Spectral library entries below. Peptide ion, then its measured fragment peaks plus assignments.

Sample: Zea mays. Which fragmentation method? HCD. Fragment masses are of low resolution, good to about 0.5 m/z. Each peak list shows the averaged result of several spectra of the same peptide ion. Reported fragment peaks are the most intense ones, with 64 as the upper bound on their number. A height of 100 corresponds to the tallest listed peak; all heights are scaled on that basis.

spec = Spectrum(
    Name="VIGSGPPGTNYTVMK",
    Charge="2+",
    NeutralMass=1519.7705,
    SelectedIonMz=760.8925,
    mass=[127.2,129.1,130.2,136.1,147.1,155.0,157.1,175.1,183.1,185.1,186.2,197.1,205.1,212.1,213.1,240.1,242.0,255.2,270.1,273.1,278.1,283.1,301.1,354.1,368.1,370.2,386.2,478.2,505.5,506.3,545.3,554.4,582.6,583.3,616.4,617.3,630.2,645.9,725.5,731.3,830.4,893.4,894.4,895.4,913.4,992.4,993.4,994.4,1010.4,1011.4,1030.5,1031.5,1086.5,1087.5,1089.5,1107.4,1108.5,1121.5,1164.5,1165.5,1166.5,1251.5,1308.6,1309.5],
    abundance=[15,20,14,12,21,12,12,16,9,100,9,8,8,10,36,9,14,12,20,8,19,13,12,8,8,9,9,12,15,9,9,78,8,8,9,9,9,9,8,8,10,13,22,14,17,12,17,10,63,28,12,11,9,14,9,50,29,9,28,12,9,10,42,25],
    label=["","y1-H2O+","","Y immonium","y1+","","","","","a2+","","","","","b2+","","a3+","","b3+","","y2+","","","","","","a5+","y4+","","","","y10++","","","","","","","","","","","","","y8+","y9-H2O+","y9-NH3+","y9-NH3+ isotope","y9+","y9+ isotope","","","","","y10-H2O+","y10+","y10+ isotope","","y11+","y11+ isotope","","y12+","y13+","y13+ isotope"]
)
Assignment confidence: 99%

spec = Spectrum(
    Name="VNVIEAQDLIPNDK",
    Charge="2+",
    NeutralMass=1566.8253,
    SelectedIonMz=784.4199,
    mass=[129.3,136.0,147.2,169.1,173.2,175.2,185.2,186.2,197.1,201.2,212.2,213.2,214.1,215.1,229.2,244.2,262.2,268.2,312.2,313.2,314.2,315.2,327.2,342.2,345.2,358.3,359.3,376.3,381.3,397.3,398.3,425.4,426.3,442.3,455.3,456.3,473.3,474.3,527.4,539.4,541.3,557.3,586.5,628.5,656.4,670.4,699.5,742.6,743.6,748.6,766.5,813.6,814.5,912.6,913.6,1013.6,1014.6,1068.7,1069.7,1142.6,1143.6,1197.8,1255.7,1256.7],
    abundance=[10,6,5,5,4,6,5,5,8,4,5,4,41,4,5,5,8,4,4,27,6,4,11,5,4,4,4,6,5,4,4,4,7,4,8,11,100,15,4,4,4,8,9,5,5,4,4,16,4,4,4,18,9,19,8,11,4,9,4,13,5,5,10,4],
    label=["","","y1+","","","","","a2+","b2-NH3+","","","","b2+","","","y2-H2O+","y2+","","","b3+","","","","","","y3-H2O+","","y3+","","","a4+","","b4+","","y4-H2O+","y4-NH3+","y4+","y4+ isotope","a5+","","","","y5+","y11++","","","y6+","","","","","","","","","y9+","y9+ isotope","","","y10+","y10+ isotope","","y11+","y11+ isotope"]
)
Assignment confidence: 99%

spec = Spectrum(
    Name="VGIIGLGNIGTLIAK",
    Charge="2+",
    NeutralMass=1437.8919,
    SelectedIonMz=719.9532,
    mass=[120.2,129.2,130.1,136.1,143.1,147.1,157.1,175.0,185.1,187.2,199.1,200.2,201.2,218.1,219.1,225.2,227.1,228.1,235.2,242.1,254.1,263.0,270.1,284.1,285.1,299.2,327.1,331.2,338.2,341.2,342.1,355.2,383.2,385.3,410.2,412.3,426.2,427.2,438.2,440.3,444.3,455.2,525.3,538.3,539.2,545.3,585.4,602.3,603.3,708.4,709.3,715.4,822.5,829.5,886.5,887.5,949.5,950.5,999.6,1000.6,1056.6,1057.6,1169.7,1170.7],
    abundance=[15,16,8,14,12,12,9,7,7,13,17,8,7,15,7,15,9,7,8,10,8,9,53,11,7,9,16,13,8,20,8,14,8,8,7,17,10,7,10,22,11,8,8,7,10,7,9,35,8,8,12,13,9,11,58,23,9,8,21,9,100,41,24,13],
    label=["","a2+ or y1-H2O+","","","","y1+","b2+","","","","","","","y2+","","","","","","a3+","","","b3+","","","","","y3+","","","","a4+","b4+","","","a5+","y4-H2O+","","","b5+","y4+","","a6+","","","y5+","y12++ or y6-NH3+","y6+","y6+ isotope","","","y7+","","y8+","y9+","y9+ isotope","","","y10+","y10+ isotope","y11+","y11+ isotope","y12+","y12+ isotope"]
)
Assignment confidence: 99%